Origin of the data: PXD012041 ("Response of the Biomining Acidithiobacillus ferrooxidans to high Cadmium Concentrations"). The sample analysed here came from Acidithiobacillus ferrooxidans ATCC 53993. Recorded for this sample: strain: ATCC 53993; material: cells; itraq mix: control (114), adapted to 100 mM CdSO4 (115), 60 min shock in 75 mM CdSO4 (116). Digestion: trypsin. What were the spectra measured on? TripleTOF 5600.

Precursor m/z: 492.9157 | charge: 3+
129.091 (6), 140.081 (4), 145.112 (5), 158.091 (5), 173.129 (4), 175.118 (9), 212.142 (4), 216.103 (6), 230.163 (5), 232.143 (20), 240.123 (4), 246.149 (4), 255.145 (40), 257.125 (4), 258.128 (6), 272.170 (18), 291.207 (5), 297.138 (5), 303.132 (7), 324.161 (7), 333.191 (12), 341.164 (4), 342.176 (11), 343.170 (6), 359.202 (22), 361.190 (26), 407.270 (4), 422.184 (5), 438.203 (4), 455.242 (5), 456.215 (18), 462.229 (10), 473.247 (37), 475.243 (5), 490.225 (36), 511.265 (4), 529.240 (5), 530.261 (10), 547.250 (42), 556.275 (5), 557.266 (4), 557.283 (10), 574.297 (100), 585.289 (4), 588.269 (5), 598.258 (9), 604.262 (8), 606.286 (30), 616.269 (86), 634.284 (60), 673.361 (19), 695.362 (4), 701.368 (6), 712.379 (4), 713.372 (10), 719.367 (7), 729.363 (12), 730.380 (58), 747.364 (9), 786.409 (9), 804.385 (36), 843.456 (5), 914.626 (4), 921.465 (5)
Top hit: [+144.1021]-SEEGSLGVTNSPR (prob. 99%)
PTMs: an iTRAQ 4-plex tag on the N-terminus
Monoisotopic mass: 1475.7338 Da
Explained intensity: 81%
Bond coverage: 12 of 12
Protein: Glucose-1-phosphate adenylyltransferase (glgC, B7J931)
Identified fragments: 158.091 is y1-NH3+ | 175.118 is y1+ | 232.143 is b1+ | 255.145 is y2-NH3+ | 272.170 is y2+ | 303.132 is int(TNS) | 333.191 is a2+ | 342.176 is y3-NH3+ | 343.170 is b2-H2O+ | 359.202 is y3+ | 361.190 is b2+ | 455.242 is y4-H2O+ | 456.215 is y4-NH3+ | 462.229 is a3+ | 473.247 is y4+ | 490.225 is b3+ | 529.240 is b4-H2O+ | 547.250 is b4+ | 556.275 is y5-H2O+ | 557.266 is y5-NH3+ | 574.297 is y5+ | 606.286 is a5+ | 616.269 is b5-H2O+ | 634.284 is b5+ | 673.361 is y6+ | 712.379 is y7-H2O+ | 719.367 is a6+ | 729.363 is b6-H2O+ | 730.380 is y7+ | 747.364 is b6+ | 804.385 is b7+ | 843.456 is y8+